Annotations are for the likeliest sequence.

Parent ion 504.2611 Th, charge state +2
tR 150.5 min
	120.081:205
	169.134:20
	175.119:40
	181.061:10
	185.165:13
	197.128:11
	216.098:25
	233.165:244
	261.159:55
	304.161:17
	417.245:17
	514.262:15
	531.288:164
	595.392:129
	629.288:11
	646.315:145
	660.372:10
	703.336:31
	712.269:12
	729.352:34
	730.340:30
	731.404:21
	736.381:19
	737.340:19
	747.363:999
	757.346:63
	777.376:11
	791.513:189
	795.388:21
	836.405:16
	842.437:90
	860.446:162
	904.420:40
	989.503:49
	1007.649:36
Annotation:
- imm(F), 120.081
- y1, 175.119
- a2, 233.165
- b2, 261.159
- y2, 304.161
- y3, 417.245
- y4-17, 514.262
- y4, 531.288
- y5-17, 629.288
- y5, 646.315
- y6-18, 729.352
- y6-17, 730.340
- y6, 747.363
- y7-18, 842.437
- y7, 860.446
Candidates:
1) FLTDNLER, probability 0.99
Modified residues: none; Precursor error: -0.7 ppm; Cleavages seen: 7 of 7; Protein: Small ribosomal subunit protein uS3 (rpsC, A0A2I1I1Q6); Residues: 46-53; Observed mass: 1006.508 Da; Order not fixed by the main ion series: none

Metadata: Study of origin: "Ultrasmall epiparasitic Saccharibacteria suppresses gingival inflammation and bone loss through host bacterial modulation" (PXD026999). The sample is from Schaalia odontolytica. The sample: material: cell wall; medium: brain heart infusion (BHI) broth; time: 24 h growth; extract: mutanolysin-released cell wall proteins. The proteins were cleaved with trypsin. Mass spectrometer: Orbitrap Fusion.